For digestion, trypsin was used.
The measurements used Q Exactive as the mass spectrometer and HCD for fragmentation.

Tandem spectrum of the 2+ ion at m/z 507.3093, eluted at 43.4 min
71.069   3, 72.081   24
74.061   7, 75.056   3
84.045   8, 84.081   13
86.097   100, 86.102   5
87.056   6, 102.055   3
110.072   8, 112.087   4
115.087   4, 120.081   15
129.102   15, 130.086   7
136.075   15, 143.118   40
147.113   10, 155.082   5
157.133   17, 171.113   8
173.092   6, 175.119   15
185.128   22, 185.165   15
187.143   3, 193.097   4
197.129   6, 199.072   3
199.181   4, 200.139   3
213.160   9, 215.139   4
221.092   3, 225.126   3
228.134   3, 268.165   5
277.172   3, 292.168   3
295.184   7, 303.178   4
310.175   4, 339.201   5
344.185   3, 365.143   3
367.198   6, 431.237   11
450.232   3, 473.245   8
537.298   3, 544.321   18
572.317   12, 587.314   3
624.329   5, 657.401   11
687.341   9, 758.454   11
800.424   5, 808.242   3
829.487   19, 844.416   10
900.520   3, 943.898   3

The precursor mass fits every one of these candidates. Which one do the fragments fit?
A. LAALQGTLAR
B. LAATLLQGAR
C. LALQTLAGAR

Result: B, LAATLLQGAR. Count the b and y ions that match: 5 for A, 9 for B and 5 for C.

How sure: secure
What each peak is: imm T = 74.06, imm Q-NH3 = 84.05, imm L/I = 86.10, imm R-NH3 = 112.09, a2 = 157.13, y1 = 175.12, b2 = 185.13, y3 = 303.18, b4-H2O = 339.20, y4 = 431.24, y5 = 544.32, y6 = 657.40, y7 = 758.45, y8 = 829.49, y9 = 900.52